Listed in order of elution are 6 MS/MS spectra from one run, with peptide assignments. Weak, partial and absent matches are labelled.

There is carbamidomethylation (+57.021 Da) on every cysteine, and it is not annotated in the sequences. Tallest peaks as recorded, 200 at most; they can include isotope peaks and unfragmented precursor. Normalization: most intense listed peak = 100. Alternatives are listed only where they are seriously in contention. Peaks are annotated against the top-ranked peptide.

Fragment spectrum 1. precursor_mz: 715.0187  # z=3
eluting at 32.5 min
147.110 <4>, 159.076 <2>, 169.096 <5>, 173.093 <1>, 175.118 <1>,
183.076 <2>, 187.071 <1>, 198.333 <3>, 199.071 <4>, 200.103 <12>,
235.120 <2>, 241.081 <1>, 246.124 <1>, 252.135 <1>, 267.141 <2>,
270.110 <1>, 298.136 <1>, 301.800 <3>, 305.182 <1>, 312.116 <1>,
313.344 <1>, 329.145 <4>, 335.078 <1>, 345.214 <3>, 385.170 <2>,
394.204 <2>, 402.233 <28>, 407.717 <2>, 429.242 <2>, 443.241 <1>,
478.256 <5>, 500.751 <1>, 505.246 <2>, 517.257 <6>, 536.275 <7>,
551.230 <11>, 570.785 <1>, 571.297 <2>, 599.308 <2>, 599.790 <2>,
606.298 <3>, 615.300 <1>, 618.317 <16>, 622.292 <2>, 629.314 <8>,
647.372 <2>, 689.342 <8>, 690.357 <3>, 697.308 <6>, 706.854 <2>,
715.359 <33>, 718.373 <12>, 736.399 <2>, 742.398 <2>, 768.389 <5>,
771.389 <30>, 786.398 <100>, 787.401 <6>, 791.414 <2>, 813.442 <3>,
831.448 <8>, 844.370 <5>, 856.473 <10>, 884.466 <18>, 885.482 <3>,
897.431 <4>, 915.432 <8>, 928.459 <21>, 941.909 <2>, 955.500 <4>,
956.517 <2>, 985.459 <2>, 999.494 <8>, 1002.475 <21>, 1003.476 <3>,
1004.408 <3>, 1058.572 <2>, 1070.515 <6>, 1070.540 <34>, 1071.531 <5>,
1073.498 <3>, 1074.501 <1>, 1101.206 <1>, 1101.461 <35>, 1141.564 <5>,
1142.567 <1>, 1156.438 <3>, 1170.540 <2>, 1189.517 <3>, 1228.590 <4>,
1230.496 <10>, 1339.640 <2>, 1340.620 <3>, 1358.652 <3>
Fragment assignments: y1 at 147.11, y3 at 345.21, y4 at 402.23, y5 at 517.26, y6 at 618.32, y7 at 689.34, y8 at 786.40, y9 at 915.43, y10 at 1002.48, y11 at 1073.50, b6 at 505.25, b8 at 771.39, b9 at 884.47, b10 at 955.50, b10++ at 478.26, b11 at 1070.54, b12 at 1141.56, b12++ at 571.30, b13 at 1228.59, y8-H2O at 768.39, y9-H2O at 897.43, y10-NH3 at 985.46, y12-H2O at 1170.54, b14-H2O at 1339.64, a9 at 856.47, int(AS) at 159.08, int(AP) at 169.10, int(AT) at 173.09, int(AD) at 187.07, int(PH) at 235.12, int(IH(+15.99)) at 267.14, int(EPA) at 298.14, int(ASEP) at 385.17, int(PHGAIH(+15.99)) at 629.31, y8 isotope at 787.40, y10 isotope at 1003.48, y11 isotope at 1074.50, b12 isotope at 1142.57
Top hit: AAPHGAIH(+15.99)LADASEPATDGPTK
Confidence: moderate
Other possibilities: AAPH(+15.99)GAIHLADASEPATDGPTK, very weak
Positional isomers that this scan does not fully resolve.

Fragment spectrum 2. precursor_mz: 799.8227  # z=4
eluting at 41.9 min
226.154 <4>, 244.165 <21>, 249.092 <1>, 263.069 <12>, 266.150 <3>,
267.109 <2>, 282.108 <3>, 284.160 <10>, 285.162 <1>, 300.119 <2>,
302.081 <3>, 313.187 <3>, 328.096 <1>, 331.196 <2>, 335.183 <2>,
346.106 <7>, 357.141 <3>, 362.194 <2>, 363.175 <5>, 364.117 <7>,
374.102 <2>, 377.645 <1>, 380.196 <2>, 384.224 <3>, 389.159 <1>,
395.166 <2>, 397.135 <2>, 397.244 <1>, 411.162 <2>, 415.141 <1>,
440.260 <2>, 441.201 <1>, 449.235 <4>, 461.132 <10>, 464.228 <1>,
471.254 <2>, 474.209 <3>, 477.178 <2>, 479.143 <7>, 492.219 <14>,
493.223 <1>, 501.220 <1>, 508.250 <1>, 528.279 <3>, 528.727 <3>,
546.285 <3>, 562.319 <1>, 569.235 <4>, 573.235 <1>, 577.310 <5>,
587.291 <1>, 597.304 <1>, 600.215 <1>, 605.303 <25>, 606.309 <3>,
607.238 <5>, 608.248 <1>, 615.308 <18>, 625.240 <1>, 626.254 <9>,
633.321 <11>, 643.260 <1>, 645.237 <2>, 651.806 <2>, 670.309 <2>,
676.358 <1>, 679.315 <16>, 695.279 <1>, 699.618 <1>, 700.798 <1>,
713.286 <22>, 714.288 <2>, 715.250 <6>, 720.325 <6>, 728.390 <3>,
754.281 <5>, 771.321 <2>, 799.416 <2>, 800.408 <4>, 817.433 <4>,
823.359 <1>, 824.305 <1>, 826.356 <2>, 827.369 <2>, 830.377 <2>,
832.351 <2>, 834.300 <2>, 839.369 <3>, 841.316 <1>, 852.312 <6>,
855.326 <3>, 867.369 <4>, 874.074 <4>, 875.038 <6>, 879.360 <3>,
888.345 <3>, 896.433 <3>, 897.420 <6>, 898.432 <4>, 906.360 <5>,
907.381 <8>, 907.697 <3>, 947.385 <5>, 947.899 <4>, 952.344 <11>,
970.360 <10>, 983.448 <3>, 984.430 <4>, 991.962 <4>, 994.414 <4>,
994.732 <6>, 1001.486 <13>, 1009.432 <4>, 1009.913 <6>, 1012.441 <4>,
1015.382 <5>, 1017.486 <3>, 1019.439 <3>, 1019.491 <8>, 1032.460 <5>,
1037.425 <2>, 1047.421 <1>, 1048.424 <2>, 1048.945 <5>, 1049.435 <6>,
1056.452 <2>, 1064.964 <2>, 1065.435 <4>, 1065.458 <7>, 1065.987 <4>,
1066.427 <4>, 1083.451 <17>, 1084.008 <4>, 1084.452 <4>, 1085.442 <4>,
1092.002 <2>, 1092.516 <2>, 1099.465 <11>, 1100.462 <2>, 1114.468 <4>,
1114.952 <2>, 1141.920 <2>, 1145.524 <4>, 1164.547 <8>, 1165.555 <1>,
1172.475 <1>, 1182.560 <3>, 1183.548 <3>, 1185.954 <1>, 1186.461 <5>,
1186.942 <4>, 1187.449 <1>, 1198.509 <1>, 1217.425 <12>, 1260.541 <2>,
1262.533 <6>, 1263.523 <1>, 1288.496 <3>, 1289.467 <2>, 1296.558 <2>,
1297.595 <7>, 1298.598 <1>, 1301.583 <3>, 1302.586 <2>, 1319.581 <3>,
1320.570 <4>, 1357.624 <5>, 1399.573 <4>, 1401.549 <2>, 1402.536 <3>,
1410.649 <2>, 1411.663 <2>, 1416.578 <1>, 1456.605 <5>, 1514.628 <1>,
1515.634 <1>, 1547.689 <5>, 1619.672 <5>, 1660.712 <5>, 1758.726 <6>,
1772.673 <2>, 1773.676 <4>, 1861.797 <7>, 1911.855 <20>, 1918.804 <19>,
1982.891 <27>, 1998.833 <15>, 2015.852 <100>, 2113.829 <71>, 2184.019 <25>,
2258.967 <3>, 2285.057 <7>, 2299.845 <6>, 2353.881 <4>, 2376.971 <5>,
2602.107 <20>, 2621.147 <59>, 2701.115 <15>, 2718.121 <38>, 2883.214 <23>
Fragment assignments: y2 at 244.17, y3 at 411.16, y5 at 569.24, y6 at 626.25, y7 at 713.29, y7++ at 357.14, y8 at 826.36, y9 at 897.42, y10 at 1012.44, y11 at 1099.47, y12 at 1262.53, y13 at 1399.57, y14 at 1514.63, y16++ at 879.36, y20 at 2113.83, y26 at 2718.12, b3 at 364.12, b4 at 479.14, b8 at 841.32, b9 at 970.36, b10 at 1083.45, b21 at 2299.85, b22++ at 1185.95, y2-H2O at 226.15, y3-H3PO4 at 313.19, y4-H3PO4 at 384.22, y5-H3PO4 at 471.25, y6-H3PO4 at 528.28, y7-H3PO4 at 615.31, y7-H2O at 695.28, y8-H3PO4 at 728.39, y10-H2O at 994.41, y11-H3PO4 at 1001.49, y12-H3PO4 at 1164.55, y16-H3PO4++ at 830.38, y18-H3PO4 at 1861.80, y19-H3PO4 at 1918.80, y20-H3PO4 at 2015.85, y20-H2O++ at 1048.42, y21-H3PO4++ at 1064.96, y26-NH3 at 2701.12, b3-CH4SO at 300.12, b3-H2O at 346.11, b4-H2O at 461.13, b9-CH4SO at 906.36, b9-H2O at 952.34, b10-CH4SO at 1019.44, b10-H2O at 1065.44, b13-CH4SO at 1260.54, b21-NH3++ at 1141.92, b22-NH3 at 2353.88, int(TM(+15.99)) at 249.09, int(M(+15.99)D) at 263.07, int(HE) at 267.11, int(PGAH) at 363.18, int(HEL) at 380.20, int(GAHE) at 395.17, int(PGAHE) at 492.22, int(PGAHEL) at 605.30, int(PGAHE) isotope at 493.22, int(PGAHEL) isotope at 606.31, y7 isotope at 714.29, b10 isotope at 1084.45, y11 isotope at 1100.46, y12-H3PO4 isotope at 1165.56, y14 isotope at 1515.63
Top hit: DTM(+15.99)DPGAHELPGSDNEDHYSDAISGSAS(+79.97)PK
Confidence: moderate
Other possibilities: DTM(+15.99)DPGAHELPGSDNEDHYSDAISGS(+79.97)ASPK, very weak
Positional isomers that this scan does not fully resolve.
Species: Sordaria macrospora

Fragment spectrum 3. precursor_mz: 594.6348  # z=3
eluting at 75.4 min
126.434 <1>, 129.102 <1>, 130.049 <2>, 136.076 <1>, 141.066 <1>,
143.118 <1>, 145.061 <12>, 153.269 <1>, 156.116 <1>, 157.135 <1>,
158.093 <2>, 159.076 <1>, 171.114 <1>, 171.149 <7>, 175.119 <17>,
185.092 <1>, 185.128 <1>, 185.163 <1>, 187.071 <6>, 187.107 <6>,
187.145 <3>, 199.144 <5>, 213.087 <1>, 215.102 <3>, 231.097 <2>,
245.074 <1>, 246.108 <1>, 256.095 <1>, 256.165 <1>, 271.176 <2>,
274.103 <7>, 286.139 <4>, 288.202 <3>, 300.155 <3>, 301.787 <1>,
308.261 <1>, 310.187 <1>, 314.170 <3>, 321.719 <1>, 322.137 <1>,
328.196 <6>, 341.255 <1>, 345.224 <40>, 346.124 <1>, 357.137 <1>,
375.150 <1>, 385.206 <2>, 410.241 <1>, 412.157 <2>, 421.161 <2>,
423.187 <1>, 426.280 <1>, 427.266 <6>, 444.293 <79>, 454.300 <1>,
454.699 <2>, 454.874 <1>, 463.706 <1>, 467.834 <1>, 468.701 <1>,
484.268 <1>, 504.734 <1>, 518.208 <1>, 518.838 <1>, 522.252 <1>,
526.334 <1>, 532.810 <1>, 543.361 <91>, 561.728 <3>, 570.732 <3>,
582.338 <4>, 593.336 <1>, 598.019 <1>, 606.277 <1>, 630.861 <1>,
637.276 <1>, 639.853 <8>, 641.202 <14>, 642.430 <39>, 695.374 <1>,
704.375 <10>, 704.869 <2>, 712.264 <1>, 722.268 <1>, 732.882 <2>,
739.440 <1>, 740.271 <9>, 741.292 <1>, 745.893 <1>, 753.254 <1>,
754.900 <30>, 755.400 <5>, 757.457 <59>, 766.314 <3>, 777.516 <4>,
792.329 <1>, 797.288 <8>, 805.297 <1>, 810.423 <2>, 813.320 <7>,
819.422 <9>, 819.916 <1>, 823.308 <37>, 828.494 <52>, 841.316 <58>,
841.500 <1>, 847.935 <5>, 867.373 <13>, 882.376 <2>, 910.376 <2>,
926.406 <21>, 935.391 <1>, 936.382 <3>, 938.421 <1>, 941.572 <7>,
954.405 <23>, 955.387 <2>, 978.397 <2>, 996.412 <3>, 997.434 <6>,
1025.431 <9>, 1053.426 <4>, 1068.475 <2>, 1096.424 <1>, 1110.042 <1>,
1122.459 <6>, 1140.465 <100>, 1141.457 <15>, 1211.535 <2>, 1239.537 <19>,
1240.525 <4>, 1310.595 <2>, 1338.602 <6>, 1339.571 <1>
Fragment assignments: y1 at 175.12, y2 at 288.20, y3 at 345.22, y4 at 444.29, y5 at 543.36, y6 at 642.43, y6++ at 321.72, y7 at 757.46, y8 at 828.49, y9 at 941.57, y12++ at 639.85, y13++ at 704.38, y14++ at 754.90, y15++ at 819.42, y16++ at 847.94, b2 at 145.06, b3 at 274.10, b4 at 375.15, b6 at 641.20, b7 at 740.27, b8 at 841.32, b9 at 954.41, b10 at 1025.43, b11 at 1140.47, b12 at 1239.54, b13 at 1338.60, y1-NH3 at 158.09, y2-NH3 at 271.18, y3-NH3 at 328.20, y4-H2O at 426.28, y4-NH3 at 427.27, y5-NH3 at 526.33, y7-H2O at 739.44, y13-H2O++ at 695.37, y14-H2O++ at 745.89, y15-H2O++ at 810.42, b3-H2O at 256.10, b4-H2O at 357.14, b8-H2O at 823.31, b11-H2O at 1122.46, a3 at 246.11, a8 at 813.32, a9 at 926.41, a12 at 1211.54, int(GI-CO) at 143.12, int(IA-CO) at 157.14, int(GE-CO) at 159.08, int(GI) at 171.11, int(VV-CO) at 171.15, int(IA) at 185.13, int(GE) at 187.07, int(DV-CO) at 187.11, int(VV) at 199.14, int(ET-H2O) at 213.09, int(DV) at 215.10, int(ET) at 231.10, int(VVG) at 256.17, int(ADV) at 286.14, int(IAD) at 300.16, int(DVV) at 314.17, int(ADVV) at 385.21, y14++ isotope at 755.40, y15++ isotope at 819.92
Top hit: SGETEDVTIADVVVGIR + a sodium ion in place of a proton (+21.982 Da) (site open)
Confidence: strong
Other possibilities: none
Species: Sordaria macrospora

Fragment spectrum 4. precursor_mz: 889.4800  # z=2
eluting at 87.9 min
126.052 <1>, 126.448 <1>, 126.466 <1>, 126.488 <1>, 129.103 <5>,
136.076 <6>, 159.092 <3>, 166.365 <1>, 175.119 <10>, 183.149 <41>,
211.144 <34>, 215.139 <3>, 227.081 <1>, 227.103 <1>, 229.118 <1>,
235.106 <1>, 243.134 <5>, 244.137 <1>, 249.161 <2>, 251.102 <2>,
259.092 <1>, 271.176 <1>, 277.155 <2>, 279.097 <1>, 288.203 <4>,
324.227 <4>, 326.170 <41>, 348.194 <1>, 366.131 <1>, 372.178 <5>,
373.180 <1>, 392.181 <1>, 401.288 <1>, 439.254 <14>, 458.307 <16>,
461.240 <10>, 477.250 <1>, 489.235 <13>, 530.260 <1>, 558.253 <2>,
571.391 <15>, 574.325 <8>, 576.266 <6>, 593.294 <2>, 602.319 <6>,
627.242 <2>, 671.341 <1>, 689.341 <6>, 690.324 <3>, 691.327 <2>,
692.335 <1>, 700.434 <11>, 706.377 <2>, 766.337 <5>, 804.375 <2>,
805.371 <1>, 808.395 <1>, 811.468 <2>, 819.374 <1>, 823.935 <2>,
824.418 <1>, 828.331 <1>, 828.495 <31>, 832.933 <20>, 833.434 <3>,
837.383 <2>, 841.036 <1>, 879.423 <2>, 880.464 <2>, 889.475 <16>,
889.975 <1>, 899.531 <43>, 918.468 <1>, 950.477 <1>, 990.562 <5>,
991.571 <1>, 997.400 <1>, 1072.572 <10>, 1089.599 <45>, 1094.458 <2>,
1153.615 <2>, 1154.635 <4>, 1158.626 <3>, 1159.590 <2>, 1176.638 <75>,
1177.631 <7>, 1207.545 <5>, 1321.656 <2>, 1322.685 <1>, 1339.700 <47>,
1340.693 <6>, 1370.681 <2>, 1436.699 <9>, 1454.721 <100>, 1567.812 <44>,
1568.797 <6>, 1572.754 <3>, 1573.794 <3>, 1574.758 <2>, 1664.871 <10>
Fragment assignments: y1 at 175.12, y2 at 288.20, y3 at 401.29, y4 at 458.31, y5 at 571.39, y6 at 700.43, y7 at 828.50, y8 at 899.53, y9 at 1089.60, y10 at 1176.64, y11 at 1339.70, y12 at 1454.72, y13 at 1567.81, y14 at 1664.87, y14++ at 832.93, b2 at 211.14, b3 at 324.23, b4 at 439.25, b5 at 602.32, b6 at 689.34, b7 at 879.42, b10 at 1207.55, y2-NH3 at 271.18, y7-NH3 at 811.47, y9-NH3 at 1072.57, y10-H2O at 1158.63, y11-NH3 at 1322.69, y12-H2O at 1436.70, y14-H2O++ at 823.94, y14-NH3++ at 824.42, b6-H2O at 671.34, a2 at 183.15, a5 at 574.33, precursor-H2O++ at 880.46, precursor++ at 889.48, int(EL-CO) at 215.14, int(ID) at 229.12, int(EL) at 243.13, int(YS) at 251.10, int(DY) at 279.10, int(PID) at 326.17, int(DYS) at 366.13, int(IDY) at 392.18, int(PIDY) at 489.24, int(PIDYS) at 576.27, int(PIDYSW(+3.99)) at 766.34, immonium Y at 136.08, immonium W at 159.09, int(EL) isotope at 244.14, y14++ isotope at 833.43, precursor++ isotope at 889.98, y11 isotope at 1340.69
Top hit: IPIDYSW(+3.99)AQELGLIR
Confidence: strong
Other possibilities: none
Calculated monoisotopic mass: 1776.9410 Da; Intensity explained: 88%; Species: Sordaria macrospora

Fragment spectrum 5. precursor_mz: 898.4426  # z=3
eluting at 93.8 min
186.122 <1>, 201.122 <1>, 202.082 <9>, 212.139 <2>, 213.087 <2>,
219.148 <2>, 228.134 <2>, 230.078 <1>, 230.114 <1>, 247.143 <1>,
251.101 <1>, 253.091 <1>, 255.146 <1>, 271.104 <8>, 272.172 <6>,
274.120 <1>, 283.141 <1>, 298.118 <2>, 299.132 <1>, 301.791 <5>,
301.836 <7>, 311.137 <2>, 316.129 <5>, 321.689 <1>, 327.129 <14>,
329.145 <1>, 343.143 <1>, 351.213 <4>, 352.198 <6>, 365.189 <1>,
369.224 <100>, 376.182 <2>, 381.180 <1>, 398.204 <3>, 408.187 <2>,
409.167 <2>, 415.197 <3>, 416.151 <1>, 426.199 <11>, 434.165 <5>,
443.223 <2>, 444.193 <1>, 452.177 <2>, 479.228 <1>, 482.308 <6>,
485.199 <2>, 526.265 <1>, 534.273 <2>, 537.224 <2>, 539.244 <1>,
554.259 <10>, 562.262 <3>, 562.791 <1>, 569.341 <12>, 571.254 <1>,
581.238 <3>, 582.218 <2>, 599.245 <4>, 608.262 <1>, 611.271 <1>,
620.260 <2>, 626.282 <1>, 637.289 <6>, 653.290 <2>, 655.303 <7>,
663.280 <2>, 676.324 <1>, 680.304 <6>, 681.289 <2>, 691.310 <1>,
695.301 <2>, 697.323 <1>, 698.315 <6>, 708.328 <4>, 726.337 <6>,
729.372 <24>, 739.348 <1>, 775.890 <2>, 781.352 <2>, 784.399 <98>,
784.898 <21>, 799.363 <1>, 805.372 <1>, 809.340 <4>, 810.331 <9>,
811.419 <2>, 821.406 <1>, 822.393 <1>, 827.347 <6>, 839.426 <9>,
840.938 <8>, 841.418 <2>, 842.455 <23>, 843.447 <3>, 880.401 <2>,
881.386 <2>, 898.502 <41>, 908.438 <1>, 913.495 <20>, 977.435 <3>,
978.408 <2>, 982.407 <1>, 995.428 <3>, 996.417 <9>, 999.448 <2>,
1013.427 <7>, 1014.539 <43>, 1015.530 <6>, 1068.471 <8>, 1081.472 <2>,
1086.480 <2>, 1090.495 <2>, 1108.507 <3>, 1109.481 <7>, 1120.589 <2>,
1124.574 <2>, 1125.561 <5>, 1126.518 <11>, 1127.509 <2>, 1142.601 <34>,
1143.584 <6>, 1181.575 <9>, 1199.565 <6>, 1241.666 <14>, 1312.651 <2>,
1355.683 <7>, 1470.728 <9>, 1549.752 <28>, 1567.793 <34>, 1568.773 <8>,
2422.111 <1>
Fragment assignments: y2 at 272.17, y3 at 369.22, y4 at 482.31, y5 at 569.34, y6 at 729.37, y6++ at 365.19, y7 at 842.46, y8 at 913.50, y9 at 1014.54, y10 at 1142.60, y11 at 1241.67, y13 at 1470.73, y14 at 1567.79, y14++ at 784.40, y15++ at 840.94, b2 at 202.08, b4 at 452.18, b5 at 599.25, b6 at 698.32, b8 at 1013.43, b9 at 1126.52, y2-NH3 at 255.15, y3-H2O at 351.21, y3-NH3 at 352.20, y10-H2O++ at 562.79, y14-NH3++ at 775.89, b3-H2O at 271.10, b4-H2O at 434.17, b5-H2O at 581.24, b5-NH3 at 582.22, b6-H2O at 680.30, b6-NH3 at 681.29, b7-H2O at 809.34, b7-NH3 at 810.33, b8-H2O at 995.43, b8-NH3 at 996.42, b9-H2O at 1108.51, a5 at 571.25, int(SI) at 201.12, int(FV-CO) at 219.15, int(VQ) at 228.13, int(NN(+0.98)) at 230.08, int(QT) at 230.11, int(FV) at 247.14, int(SY) at 251.10, int(LC) at 274.12, int(EW-H2O) at 298.12, int(YF) at 311.14, int(EW) at 316.13, int(PNN(+0.98)) at 327.13, int(NN(+0.98)V) at 329.15, int(VEW) at 415.20, int(PNN(+0.98)V) at 426.20, int(EWIP) at 526.27, int(PNN(+0.98)VQ) at 554.26, int(FVEW) at 562.26, int(PNN(+0.98)VQT) at 655.30, y14++ isotope at 784.90
Top hit: NSSYFVEWIPNN(+0.98)VQTALCSIPPR
Confidence: weak
Other possibilities: NSSYFVEWIPN(+0.98)NVQTALCSIPPR, weak
Positional isomers that this scan does not fully resolve.

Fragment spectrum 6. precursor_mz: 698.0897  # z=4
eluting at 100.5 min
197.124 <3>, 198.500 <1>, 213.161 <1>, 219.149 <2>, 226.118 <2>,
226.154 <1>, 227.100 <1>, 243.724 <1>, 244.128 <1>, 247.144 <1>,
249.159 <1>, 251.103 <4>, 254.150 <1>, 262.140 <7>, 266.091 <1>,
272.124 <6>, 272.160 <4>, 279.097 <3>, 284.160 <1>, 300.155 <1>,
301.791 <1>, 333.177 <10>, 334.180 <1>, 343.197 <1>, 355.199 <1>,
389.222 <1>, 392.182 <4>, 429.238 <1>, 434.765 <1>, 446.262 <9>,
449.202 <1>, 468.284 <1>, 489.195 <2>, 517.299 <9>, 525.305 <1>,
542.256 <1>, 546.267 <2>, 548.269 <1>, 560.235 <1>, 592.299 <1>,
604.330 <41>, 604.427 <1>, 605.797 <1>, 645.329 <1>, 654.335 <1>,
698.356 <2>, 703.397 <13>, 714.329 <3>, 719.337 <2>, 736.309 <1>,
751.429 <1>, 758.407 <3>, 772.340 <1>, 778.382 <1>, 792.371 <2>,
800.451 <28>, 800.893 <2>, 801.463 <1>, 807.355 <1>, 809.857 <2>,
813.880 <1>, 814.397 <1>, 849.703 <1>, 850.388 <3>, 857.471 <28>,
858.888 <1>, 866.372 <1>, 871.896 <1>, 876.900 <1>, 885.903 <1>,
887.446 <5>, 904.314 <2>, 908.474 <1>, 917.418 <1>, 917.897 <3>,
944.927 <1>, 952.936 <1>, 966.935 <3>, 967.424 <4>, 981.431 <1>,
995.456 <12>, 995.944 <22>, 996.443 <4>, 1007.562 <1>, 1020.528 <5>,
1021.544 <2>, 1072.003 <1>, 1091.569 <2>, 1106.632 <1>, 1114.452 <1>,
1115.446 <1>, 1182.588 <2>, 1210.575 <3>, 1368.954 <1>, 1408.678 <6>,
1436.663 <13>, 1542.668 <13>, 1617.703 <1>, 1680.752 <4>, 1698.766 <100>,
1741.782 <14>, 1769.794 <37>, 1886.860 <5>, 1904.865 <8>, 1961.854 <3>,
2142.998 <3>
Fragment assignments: y2 at 262.14, y3 at 333.18, y4 at 446.26, y5 at 517.30, y6 at 604.33, y7 at 703.40, y8 at 800.45, y9 at 857.47, y9++ at 429.24, y10 at 1020.53, y11 at 1091.57, y15 at 1617.70, y16++ at 858.89, y18 at 1886.86, y21 at 2143.00, y21++ at 1072.00, b3 at 272.12, b5 at 548.27, b14 at 1436.66, b16 at 1698.77, b17 at 1769.79, y7-H2O++ at 343.20, y16-NH3++ at 850.39, b8-H2O at 814.40, b16-H2O at 1680.75, a3 at 244.13, a14 at 1408.68, int(LV) at 213.16, int(DY-CO) at 251.10, int(GPV) at 254.15, int(SAL) at 272.16, int(DY) at 279.10, int(PVS) at 284.16, int(LAD) at 300.16, int(PVSA) at 355.20, int(DYL) at 392.18, int(PVSAL) at 468.28, y3 isotope at 334.18
Top hit: GVDYLVANAGIVPEFDAYGPVSALADK with a calcium ion in place of two protons (+37.947 Da) (unlocalised)
Confidence: strong
Other possibilities: none
Species: Sordaria macrospora

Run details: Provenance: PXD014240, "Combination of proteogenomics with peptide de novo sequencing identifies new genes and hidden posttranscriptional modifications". The specimen is from Sordaria macrospora. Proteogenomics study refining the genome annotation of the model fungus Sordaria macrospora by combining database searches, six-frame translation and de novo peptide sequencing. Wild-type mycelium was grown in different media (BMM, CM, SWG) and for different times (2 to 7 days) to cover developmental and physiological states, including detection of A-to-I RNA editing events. Sample details: strain: R19027 (wild type); genotype: wild type; genome: PRJNA391581; material: mycelium; time: 7 days; medium: BMM liquid medium; method: trypsin digestion, pH 8. Proteolysis: trypsin.